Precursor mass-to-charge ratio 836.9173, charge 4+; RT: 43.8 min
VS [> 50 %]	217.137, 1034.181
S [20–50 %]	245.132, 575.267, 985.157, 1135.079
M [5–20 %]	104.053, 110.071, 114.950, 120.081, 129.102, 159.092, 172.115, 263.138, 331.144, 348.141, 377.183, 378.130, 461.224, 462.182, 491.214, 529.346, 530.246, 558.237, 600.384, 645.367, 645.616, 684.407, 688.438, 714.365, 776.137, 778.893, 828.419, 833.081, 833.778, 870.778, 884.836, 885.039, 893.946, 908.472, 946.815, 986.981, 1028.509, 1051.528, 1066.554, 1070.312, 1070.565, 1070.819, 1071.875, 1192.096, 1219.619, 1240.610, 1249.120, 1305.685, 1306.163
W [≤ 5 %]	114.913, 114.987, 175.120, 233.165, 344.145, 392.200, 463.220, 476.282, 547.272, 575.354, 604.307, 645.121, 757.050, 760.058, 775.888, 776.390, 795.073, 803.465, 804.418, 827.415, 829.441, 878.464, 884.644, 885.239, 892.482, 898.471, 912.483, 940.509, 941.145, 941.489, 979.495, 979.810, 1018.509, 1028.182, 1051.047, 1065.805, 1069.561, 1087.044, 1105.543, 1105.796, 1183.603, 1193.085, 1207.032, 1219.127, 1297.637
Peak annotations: y1 at 175.120; y4 at 476.282; y5 at 575.354; y6 at 688.438; y7 at 803.465; y9 at 1069.561; y12²⁺ at 714.365; y13²⁺ at 778.893; y14²⁺ at 828.419; y15²⁺ at 893.946; y16²⁺ at 986.981; y19²⁺ at 1135.079; y19³⁺ at 757.050; y20²⁺ at 1192.096; y20³⁺ at 795.073; y21²⁺ at 1249.120; y21³⁺ at 833.081; y22³⁺ at 870.778; y23³⁺ at 908.472; y24³⁺ at 946.815; y25³⁺ at 985.157; y26³⁺ at 1034.181; y26⁴⁺ at 775.888; y27³⁺ at 1071.875; b2 at 245.132; b3 at 392.200; b26³⁺ at 1028.509; y21-NH3²⁺ at 1240.610; a2 at 217.137; DDL internal at 344.145; FDD internal at 378.130; LFDD internal at 491.214; imm M at 104.053; imm H at 110.071; imm F at 120.081; imm W at 159.092; y26⁴⁺ 13C at 776.137; y26⁴⁺ 13C2 at 776.390
Peptide call: MLFDDLLNNPAKWMVESRDEHDIVLTSR 99%
Modifications: none; Elemental formula: C146H230N40O46S2; Error: +2.1 ppm; Matched intensity: 64%; Cleavages seen: 21 of 27; Observed mass: 3343.640 Da

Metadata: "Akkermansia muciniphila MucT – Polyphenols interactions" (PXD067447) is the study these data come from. Organism: Akkermansia muciniphila ATCC BAA-835. Recorded for this sample: strain: MucT (ATCC BAA-835); material: cells; medium: basal medium; treatment: vehicle control; time: 21 h. Proteolysis was carried out with trypsin. Note that the data were acquired on Orbitrap Exploris 480 with HCD fragmentation.